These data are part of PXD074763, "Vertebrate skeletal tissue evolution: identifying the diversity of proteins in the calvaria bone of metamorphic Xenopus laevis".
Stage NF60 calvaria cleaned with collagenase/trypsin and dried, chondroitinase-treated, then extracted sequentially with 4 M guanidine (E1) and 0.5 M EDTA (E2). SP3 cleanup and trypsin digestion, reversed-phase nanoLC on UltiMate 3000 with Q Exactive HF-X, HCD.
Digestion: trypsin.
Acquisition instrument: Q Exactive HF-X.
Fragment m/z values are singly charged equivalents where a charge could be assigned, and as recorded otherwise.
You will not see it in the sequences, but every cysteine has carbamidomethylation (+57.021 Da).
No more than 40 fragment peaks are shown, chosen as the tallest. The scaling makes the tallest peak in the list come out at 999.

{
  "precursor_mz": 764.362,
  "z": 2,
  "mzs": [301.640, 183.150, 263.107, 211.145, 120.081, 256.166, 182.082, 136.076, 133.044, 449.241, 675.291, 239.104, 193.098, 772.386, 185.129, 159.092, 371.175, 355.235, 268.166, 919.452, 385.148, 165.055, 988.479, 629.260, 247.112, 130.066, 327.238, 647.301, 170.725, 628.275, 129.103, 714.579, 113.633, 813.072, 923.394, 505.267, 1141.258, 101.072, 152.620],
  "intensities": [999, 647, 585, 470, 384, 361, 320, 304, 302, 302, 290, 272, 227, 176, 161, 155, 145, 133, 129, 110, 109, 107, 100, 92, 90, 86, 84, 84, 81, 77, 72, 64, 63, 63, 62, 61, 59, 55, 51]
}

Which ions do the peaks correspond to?
182.082 y1 +Y
239.104 y2 +G
449.241 y4 +PL
185.129 b2 +IA
256.166 b3 +A
355.235 b4 +V
772.386 b8
919.452 b9 +F
327.238 a4
268.166 int. PLG
371.175 int. CPL
120.081 F immonium
133.044 C(cam) immonium
136.076 Y immonium

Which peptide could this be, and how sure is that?
IAAVSTNDFCPLGY, very high

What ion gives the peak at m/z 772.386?
The ion observed at m/z 772.386 is b8. It represents the first 8 residues (IAAVSTND), charge 1+.

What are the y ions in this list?
y1, y2 and y4.